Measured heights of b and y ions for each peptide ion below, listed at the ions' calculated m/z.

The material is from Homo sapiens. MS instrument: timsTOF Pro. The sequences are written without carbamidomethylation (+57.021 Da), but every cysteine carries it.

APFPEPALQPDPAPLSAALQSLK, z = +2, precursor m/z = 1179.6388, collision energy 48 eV
1) 316.1656 (64) <b(3)>
2) 347.2289 (64) <y(3)>
3) 542.2609 (100) <b(5)>
4) 588.3715 (24) <y(5)>
5) 639.3137 (26) <b(6)>
6) 710.3508 (62) <b(7)>
7) 730.4457 (41) <y(7)>
8) 823.4349 (47) <b(8)>
9) 951.4935 (47) <b(9)>
10) 1027.6146 (70) <y(10)>
11) 1163.5731 (44) <b(11)>
12) 1195.7045 (39) <y(12)>
13) 1331.6631 (53) <b(13)>
14) 1407.7842 (14) <y(14)>

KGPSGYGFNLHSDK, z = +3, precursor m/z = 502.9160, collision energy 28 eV
1) 300.1610 (50) <y(5)++>
2) 324.1610 (40) <b(7)++>
3) 349.1718 (49) <y(3)>
4) 427.2299 (56) <b(5)>
5) 430.7167 (42) <y(7)++>
6) 459.2274 (62) <y(8)++>
7) 486.2307 (100) <y(4)>
8) 569.2698 (43) <y(10)++>
9) 590.2933 (68) <b(6)>
10) 599.3148 (80) <y(5)>
11) 612.7858 (77) <y(11)++>
12) 647.3148 (61) <b(7)>
13) 661.3122 (51) <y(12)++>
14) 680.8177 (30) <b(13)++>
15) 689.8229 (42) <y(13)++>
16) 713.3577 (68) <y(6)>
17) 794.3832 (37) <b(8)>
18) 860.4261 (34) <y(7)>
19) 908.4261 (36) <b(9)>
20) 917.4476 (70) <y(8)>
21) 1021.5101 (15) <b(10)>
22) 1137.5323 (32) <y(10)>

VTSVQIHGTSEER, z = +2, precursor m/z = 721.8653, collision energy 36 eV
1) 304.1616 (82) <y(2)>
2) 387.2238 (52) <b(4)>
3) 433.2041 (29) <y(3)>
4) 515.2824 (54) <b(5)>
5) 520.2361 (89) <y(4)>
6) 628.3665 (43) <b(6)>
7) 678.3053 (100) <y(6)>
8) 815.3642 (52) <y(7)>
9) 822.4468 (52) <b(8)>
10) 928.4483 (88) <y(8)>
11) 1056.5068 (41) <y(9)>

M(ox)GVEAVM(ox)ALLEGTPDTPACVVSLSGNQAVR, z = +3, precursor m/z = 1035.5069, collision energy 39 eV
1) 274.1874 (46) <y(2)>
2) 304.1326 (33) <b(3)>
3) 345.2245 (18) <y(3)>
4) 433.1751 (18) <b(4)>
5) 473.2831 (73) <y(4)>
6) 504.2122 (26) <b(5)>
7) 515.7856 (62) <y(10)++>
8) 587.3260 (27) <y(5)>
9) 603.2807 (61) <b(6)>
10) 644.3475 (85) <y(6)>
11) 645.3351 (38) <y(12)++>
12) 729.3801 (49) <y(14)++>
13) 731.3795 (100) <y(7)>
14) 750.3161 (15) <b(7)>
15) 779.9039 (38) <y(15)++>
16) 821.3532 (36) <b(8)>
17) 844.4636 (33) <y(8)>
18) 885.9438 (50) <y(17)++>
19) 931.4955 (35) <y(9)>
20) 934.4373 (28) <b(9)>
21) 936.4677 (35) <y(18)++>
22) 964.9784 (34) <y(19)++>
23) 1029.4996 (42) <y(20)++>
24) 1030.5640 (32) <y(10)>
25) 1047.5214 (21) <b(10)>
26) 1086.0417 (33) <y(21)++>
27) 1129.6324 (52) <y(11)>
28) 1176.5640 (42) <b(11)>
29) 1233.5853 (17) <b(12)>
30) 1334.6331 (40) <b(13)>
31) 1336.6727 (31) <y(26)++>
32) 1401.1941 (44) <y(27)++>
33) 1457.7529 (7) <y(14)>
34) 1647.7605 (15) <b(16)>

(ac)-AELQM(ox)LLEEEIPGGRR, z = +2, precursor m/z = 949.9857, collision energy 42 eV
1) 356.1816 (84) <b(3)>
2) 445.2630 (23) <y(4)>
3) 484.2402 (25) <b(4)>
4) 542.3157 (100) <y(5)>
5) 631.2756 (75) <b(5)>
6) 655.3998 (42) <y(6)>
7) 744.3597 (51) <b(6)>
8) 784.4424 (50) <y(7)>
9) 857.4437 (59) <b(7)>
10) 913.4850 (42) <y(8)>
11) 986.4863 (38) <b(8)>
12) 1042.5276 (25) <y(9)>
13) 1115.5289 (75) <b(9)>

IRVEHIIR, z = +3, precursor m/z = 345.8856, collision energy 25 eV
1) 270.1924 (44) <b(2)>
2) 288.2030 (51) <y(2)>
3) 318.1848 (22) <b(5)++>
4) 369.2609 (36) <b(3)>
5) 401.2871 (100) <y(3)>
6) 461.7827 (28) <y(7)++>
7) 498.3035 (57) <b(4)>
8) 538.3460 (35) <y(4)>
9) 635.3624 (40) <b(5)>
10) 667.3886 (21) <y(5)>
11) 748.4464 (10) <b(6)>
12) 766.4570 (14) <y(6)>